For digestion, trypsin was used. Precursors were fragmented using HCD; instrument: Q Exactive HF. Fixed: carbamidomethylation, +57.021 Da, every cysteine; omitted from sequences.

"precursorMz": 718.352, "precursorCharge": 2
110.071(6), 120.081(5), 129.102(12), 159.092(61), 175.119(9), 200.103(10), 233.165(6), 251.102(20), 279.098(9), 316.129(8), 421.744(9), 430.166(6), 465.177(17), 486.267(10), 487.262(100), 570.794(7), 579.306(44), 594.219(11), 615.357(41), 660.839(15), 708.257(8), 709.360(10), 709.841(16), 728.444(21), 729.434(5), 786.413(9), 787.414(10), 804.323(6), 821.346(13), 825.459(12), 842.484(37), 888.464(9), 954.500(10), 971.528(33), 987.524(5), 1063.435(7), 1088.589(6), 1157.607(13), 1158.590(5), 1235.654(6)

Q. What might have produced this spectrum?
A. DYWENLKPASGR, high

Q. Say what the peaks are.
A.
175.119 y1+
487.262 y5+
615.357 y6+
728.444 y7+
842.484 y8+
421.744 y8++
971.528 y9+
486.267 y9++
1157.607 y10+
579.306 y10++
660.839 y11++
279.098 b2+
465.177 b3+
594.219 b4+
708.257 b5+
821.346 b6+
825.459 y8-NH3+
954.500 y9-NH3+
570.794 y10-NH3++
804.323 b6-NH3+
251.102 a2+
709.841 parent-NH3++
316.129 int WE
159.092 Imm-W